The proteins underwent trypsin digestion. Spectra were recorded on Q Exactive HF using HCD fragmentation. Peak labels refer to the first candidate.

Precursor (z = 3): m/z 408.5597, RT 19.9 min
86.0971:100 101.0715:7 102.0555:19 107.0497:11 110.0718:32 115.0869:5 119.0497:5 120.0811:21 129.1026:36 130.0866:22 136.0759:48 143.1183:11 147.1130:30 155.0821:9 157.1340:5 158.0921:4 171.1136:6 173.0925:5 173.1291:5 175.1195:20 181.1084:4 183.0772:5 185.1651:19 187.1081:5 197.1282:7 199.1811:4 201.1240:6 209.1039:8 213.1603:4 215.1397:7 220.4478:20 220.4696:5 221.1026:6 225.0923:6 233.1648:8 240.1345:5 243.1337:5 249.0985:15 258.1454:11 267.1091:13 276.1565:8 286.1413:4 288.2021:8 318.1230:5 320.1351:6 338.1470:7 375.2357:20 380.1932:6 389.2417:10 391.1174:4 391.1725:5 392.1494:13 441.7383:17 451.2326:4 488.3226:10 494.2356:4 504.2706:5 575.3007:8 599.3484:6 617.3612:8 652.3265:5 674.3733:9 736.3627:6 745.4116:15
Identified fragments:
147.1130	y1
276.1565	y2
389.2417	y3
504.2706	y4
575.3007	y5
674.3733	y6
745.4116	y7
441.7383	y8^2+
213.1603	b2
240.1345	b4^2+
129.1026	y1-H2O
130.0866	y1-NH3
258.1454	y2-H2O
185.1651	a2
286.1413	VAD internal
320.1351	EHA-H2O internal
338.1470	EHA internal
380.1932	IEH internal
451.2326	IEHA internal
86.0971	immonium L/I
102.0555	immonium E
110.0718	immonium H
Top hit: VIEHAVADLEK [near certain]
Modified residues: none; Theoretical neutral mass: 1222.6558 Da; Precursor error: +1.2 ppm; Bonds covered: 9 of 10; Order not fixed by the main ion series: V1-I2